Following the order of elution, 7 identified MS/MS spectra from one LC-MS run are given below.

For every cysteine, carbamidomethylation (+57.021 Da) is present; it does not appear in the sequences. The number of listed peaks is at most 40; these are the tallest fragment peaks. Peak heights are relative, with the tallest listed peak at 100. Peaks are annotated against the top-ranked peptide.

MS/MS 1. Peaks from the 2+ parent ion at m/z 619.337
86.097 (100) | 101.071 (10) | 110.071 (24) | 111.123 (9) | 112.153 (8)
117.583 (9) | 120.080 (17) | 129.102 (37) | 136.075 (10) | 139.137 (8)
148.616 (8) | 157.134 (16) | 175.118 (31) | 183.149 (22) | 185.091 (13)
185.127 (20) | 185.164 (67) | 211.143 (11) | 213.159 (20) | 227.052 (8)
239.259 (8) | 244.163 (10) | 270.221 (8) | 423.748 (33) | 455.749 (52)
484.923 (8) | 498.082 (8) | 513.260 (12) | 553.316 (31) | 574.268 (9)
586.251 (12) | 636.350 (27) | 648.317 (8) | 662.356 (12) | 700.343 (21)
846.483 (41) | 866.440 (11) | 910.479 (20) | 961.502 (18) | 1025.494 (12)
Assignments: 86.097 (immonium L/I); 101.071 (immonium Q); 110.071 (immonium H); 175.118 (y1); 183.149 (int. PL-CO); 185.164 (a2); 211.143 (int. PL); 213.159 (b2); 423.748 (y7-CH4SO(2+)); 455.749 (y7(2+)); 513.260 (y8(2+)); 553.316 (y4); 636.350 (y5-CH4SO); 700.343 (y5); 846.483 (y7-CH4SO); 910.479 (y7); 1025.494 (y8)
Suggested sequence: VLDPLM(+15.99)HQLR 99%
Mods: oxidation on M6
Monoisotopic mass: 1236.6649 Da
Protein: HEAT repeat domain-containing protein (NITMOv2_1179, A0A0K2G9J4)

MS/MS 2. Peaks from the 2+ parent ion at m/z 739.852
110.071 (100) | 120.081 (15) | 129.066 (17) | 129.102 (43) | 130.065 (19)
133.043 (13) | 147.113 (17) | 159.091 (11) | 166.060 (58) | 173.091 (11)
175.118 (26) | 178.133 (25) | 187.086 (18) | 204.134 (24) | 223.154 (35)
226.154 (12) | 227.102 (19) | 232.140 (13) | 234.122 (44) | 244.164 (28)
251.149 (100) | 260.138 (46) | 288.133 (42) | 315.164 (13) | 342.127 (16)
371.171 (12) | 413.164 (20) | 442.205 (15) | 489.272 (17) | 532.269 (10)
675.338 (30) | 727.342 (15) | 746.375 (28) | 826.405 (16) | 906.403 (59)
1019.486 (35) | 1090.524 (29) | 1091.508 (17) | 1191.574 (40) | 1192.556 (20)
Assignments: 133.043 (immonium C(cam)); 159.091 (immonium W); 175.118 (y1); 232.140 (y2); 260.138 (a2); 288.133 (b2); 315.164 (int. SGIG); 371.171 (b3-H2O); 442.205 (b4-H2O); 489.272 (y5); 675.338 (y7); 746.375 (y8); 906.403 (y9); 1019.486 (y10); 1090.524 (y11); 1191.574 (y12)
Suggested sequence: TWTALCAGESGIGR 99%
Mods: only the fixed ones
Monoisotopic mass: 1477.6984 Da
Protein: 3-oxoacyl-[acyl-carrier-protein] synthase 2 (fabF, A0A0K2G906)

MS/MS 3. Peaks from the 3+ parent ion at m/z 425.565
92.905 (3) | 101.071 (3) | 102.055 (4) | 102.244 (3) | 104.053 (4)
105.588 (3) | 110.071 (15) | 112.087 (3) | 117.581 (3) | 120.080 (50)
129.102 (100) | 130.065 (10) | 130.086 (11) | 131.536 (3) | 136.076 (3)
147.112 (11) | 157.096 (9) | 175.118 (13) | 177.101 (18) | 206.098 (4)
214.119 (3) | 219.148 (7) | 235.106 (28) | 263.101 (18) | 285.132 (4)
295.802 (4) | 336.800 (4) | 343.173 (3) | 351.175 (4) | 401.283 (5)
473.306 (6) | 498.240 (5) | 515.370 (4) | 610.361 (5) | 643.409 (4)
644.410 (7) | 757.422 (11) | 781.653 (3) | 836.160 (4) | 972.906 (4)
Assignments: 110.071 (immonium H); 120.080 (immonium F); 129.102 (a2); 130.086 (y1-NH3); 147.112 (y1); 157.096 (b2); 214.119 (int. AAA); 235.106 (int. DF-CO); 263.101 (int. DF); 285.132 (int. FH); 351.175 (int. HAAA); 473.306 (y5); 610.361 (y6)
Suggested sequence: GVDFVFHAAALK 90%
Mods: none
Monoisotopic mass: 1273.6819 Da
Protein: UDP-glucose 4-epimerase (capD, A0A0K2GG11)

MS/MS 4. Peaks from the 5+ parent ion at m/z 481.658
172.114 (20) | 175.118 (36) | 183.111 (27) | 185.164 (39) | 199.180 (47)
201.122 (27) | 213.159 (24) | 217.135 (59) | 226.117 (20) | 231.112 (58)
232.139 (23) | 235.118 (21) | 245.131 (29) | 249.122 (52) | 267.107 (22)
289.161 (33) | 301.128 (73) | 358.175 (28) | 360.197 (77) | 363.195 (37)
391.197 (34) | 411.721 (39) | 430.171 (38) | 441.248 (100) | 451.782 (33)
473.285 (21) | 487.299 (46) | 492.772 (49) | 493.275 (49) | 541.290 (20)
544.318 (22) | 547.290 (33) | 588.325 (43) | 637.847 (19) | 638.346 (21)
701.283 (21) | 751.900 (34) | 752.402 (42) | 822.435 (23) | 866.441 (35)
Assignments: 249.122 (a2); 358.175 (b3-H2O); 451.782 (y7(2+)); 487.299 (y8(2+)); 547.290 (y14(3+)); 637.847 (y11(2+)); 638.346 (y11(2+)+i); 751.900 (y13(2+)); 752.402 (y13(2+)+i)
Suggested sequence: EFVLIYHEVGDEAFRPLNKK 90%
Mods: none
Monoisotopic mass: 2403.2587 Da
Protein: Plastocyanin-like domain-containing protein (NITMOv2_3660, A0A0K2GHG0)

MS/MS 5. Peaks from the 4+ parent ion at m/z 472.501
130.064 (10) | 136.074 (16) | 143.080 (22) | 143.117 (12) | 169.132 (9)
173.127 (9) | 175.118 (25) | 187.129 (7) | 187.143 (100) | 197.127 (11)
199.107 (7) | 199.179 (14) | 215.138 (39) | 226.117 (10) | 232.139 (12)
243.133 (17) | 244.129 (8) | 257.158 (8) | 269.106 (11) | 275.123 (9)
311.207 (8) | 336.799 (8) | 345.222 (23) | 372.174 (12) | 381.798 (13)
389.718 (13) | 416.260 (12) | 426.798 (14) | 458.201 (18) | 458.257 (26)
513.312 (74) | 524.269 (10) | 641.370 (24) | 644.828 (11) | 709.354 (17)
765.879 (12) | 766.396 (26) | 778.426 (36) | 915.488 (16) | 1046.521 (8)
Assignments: 143.080 (b2); 175.118 (y1); 187.143 (int. TI-CO); 197.127 (int. TI-H2O); 215.138 (int. TI); 226.117 (b3-H2O); 232.139 (y2); 243.133 (int. LE); 244.129 (b3); 257.158 (y5(2+)); 269.106 (int. MH); 275.123 (int. HH); 345.222 (y3); 372.174 (int. LEE); 389.718 (y7(2+)); 416.260 (y4); 513.312 (y5); 641.370 (y6); 644.828 (y11(2+)); 709.354 (y12(2+)); 778.426 (y7); 915.488 (y8); 1046.521 (y9)
Suggested sequence: AATILEEIMHHQPALGR 99%
Mods: none
Monoisotopic mass: 1885.9833 Da
Protein: mannose-1-phosphate guanylyltransferase (cpsB, A0A0K2GG84)

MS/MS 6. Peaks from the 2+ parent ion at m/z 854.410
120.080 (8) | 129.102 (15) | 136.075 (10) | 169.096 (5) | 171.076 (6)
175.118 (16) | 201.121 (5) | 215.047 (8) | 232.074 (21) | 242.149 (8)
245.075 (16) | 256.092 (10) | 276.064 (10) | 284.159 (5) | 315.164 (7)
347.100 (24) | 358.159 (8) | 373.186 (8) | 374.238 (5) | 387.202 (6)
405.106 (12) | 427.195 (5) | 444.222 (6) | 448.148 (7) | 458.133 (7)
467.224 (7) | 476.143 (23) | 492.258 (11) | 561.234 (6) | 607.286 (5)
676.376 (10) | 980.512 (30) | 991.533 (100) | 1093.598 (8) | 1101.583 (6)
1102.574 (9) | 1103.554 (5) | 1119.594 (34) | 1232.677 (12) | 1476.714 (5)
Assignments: 120.080 (immonium F); 169.096 (int. PA); 175.118 (y1); 201.121 (int. IS); 232.074 (b2); 242.149 (int. IQ); 245.075 (int. DE); 276.064 (int. CD); 347.100 (b3); 358.159 (int. DEI); 387.202 (int. PAFA); 405.106 (int. CDE); 444.222 (int. QPAF); 448.148 (a4); 458.133 (b4-H2O); 476.143 (b4); 492.258 (y4); 676.376 (y6); 991.533 (y9); 1101.583 (y10-H2O); 1102.574 (y10-NH3); 1119.594 (y10); 1232.677 (y11)
Suggested sequence: ACDEIQPAFAISMVR 99%
Mods: only the fixed ones
Monoisotopic mass: 1706.8120 Da
Protein: Formate dehydrogenase, alpha subunit (fdsA, A0A0K2GHV6)

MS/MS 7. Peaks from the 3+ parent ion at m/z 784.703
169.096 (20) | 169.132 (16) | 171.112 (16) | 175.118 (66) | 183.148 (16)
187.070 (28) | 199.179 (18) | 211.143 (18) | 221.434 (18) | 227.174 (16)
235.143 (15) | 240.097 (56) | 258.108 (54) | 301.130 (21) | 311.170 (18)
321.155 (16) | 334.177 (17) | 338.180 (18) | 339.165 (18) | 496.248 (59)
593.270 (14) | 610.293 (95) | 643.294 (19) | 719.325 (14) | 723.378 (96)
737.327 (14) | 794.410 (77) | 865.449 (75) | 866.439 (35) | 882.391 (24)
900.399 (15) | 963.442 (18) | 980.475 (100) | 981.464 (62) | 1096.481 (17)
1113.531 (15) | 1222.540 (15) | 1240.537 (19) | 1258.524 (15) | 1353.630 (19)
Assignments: 171.112 (int. GI); 175.118 (y1); 187.070 (int. DA); 240.097 (b2-H2O); 258.108 (b2); 301.130 (int. HY); 321.155 (y2-NH3); 338.180 (y2); 339.165 (b3-H2O); 496.248 (y4); 593.270 (y5-NH3); 610.293 (y5); 719.325 (b6-H2O); 723.378 (y6); 737.327 (b6); 794.410 (y7); 865.449 (y8); 882.391 (b7-H2O); 900.399 (b7); 963.442 (y9-NH3); 980.475 (y9)
Suggested sequence: EQVGWHYTNSGIDAALNGTYR 99%
Mods: none
Monoisotopic mass: 2351.0931 Da
Protein: Putative Nitrite oxidoreductase, alpha subunit (NITMOv2_4028, A0A0K2GIJ0)

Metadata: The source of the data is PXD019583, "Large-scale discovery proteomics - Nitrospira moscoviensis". Sample from Nitrospira moscoviensis. Soluble proteins: bead/sonication lysis, TCA precipitation, urea, DTT/IAM, trypsin, high pH RP fractionation (8 fractions). Membranes: French press, ultracentrifugation, DDM solubilisation, LysC/trypsin/chymotrypsin digests, Oasis HLB. Nano-LC DDA on Q Exactive Plus, duplicate injections. Sample details: run type: fraction series; strain: M-1; genome: NZ_CP011801.1; material: cells; medium: NOB mineral salts medium with nitrite; setting: membrane bioreactor, steady state; extract: soluble protein fraction, high pH reversed-phase fractionated; fraction: high pH fraction 6. The peptides result from digestion with trypsin.